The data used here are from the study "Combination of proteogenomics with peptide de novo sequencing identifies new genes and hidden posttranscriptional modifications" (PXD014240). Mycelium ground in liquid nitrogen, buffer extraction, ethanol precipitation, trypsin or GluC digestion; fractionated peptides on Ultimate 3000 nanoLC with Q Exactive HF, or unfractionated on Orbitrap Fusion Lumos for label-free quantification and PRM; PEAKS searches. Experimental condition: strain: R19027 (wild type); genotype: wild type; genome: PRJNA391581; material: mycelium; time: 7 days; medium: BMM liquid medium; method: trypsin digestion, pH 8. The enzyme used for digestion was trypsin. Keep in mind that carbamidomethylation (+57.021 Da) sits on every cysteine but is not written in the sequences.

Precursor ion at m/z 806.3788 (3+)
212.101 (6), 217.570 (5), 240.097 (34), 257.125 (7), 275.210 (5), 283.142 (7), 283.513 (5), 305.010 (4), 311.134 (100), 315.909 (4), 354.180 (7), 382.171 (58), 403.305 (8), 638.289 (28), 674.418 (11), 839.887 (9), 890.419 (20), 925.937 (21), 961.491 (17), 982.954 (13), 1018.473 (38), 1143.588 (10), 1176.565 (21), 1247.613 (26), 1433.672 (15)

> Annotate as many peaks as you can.
y2 +KK (275.210), y3 +K (403.305), y6 +AAE (674.418), y9 +GDD (961.491), y11 +TN (1176.565), y12 +A (1247.613), y14 +GE (1433.672), y17++ +SGT (839.887), y18++ +T (890.419), y19++ +A (925.937), y20++ +N (982.954), y21++ +A (1018.473), b2 +(-17.03)-QQ (240.097), b3 +A (311.134), b4 +A (382.171), b7 +ANA (638.289), a2 (212.101), a3 (283.142), int AAN (257.125)

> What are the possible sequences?
1. (-17.03)-QQAAANATSGTGEATNGDDAAEKKK [very strong]

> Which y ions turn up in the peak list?
y2, y3, y6, y9, y11, y12, y14, y17, y18, y19, y20 and y21.

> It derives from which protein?
NMDA receptor-regulated protein 1 (SMACR_03026, A0A8S8ZTY5), residues 569 to 593.

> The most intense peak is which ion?
The peak at m/z 311.134 is b3: the first 3 residues (QQA), charge 1+.